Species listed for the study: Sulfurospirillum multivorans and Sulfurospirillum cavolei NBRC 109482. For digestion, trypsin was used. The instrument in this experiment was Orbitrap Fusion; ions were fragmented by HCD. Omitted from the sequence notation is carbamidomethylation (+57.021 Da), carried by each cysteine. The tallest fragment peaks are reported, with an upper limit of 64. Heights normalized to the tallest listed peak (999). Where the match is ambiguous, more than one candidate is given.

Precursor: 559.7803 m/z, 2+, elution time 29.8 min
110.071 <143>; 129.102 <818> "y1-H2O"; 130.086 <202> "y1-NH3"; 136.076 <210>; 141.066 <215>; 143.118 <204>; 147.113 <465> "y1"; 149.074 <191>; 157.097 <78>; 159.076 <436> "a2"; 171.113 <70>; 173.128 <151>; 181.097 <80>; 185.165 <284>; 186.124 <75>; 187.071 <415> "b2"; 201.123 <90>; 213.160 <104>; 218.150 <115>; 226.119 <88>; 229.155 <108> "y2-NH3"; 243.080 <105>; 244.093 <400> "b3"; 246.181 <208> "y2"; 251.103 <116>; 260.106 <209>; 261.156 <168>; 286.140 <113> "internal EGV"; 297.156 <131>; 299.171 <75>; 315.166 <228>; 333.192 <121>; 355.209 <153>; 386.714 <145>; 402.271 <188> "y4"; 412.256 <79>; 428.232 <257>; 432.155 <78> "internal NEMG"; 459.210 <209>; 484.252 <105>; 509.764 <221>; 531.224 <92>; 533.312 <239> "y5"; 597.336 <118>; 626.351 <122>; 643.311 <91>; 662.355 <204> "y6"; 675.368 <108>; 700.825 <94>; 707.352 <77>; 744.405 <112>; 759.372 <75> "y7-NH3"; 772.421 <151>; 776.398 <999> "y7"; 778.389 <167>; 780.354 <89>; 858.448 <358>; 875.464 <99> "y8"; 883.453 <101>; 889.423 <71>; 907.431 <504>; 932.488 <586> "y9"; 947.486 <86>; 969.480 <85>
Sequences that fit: {"GEGVNEMGVVK": "very strong"}
Theoretical neutral mass: 1117.5438 Da
Mass error: +2.0 ppm
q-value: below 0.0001
Neutral mass: 1117.546 Da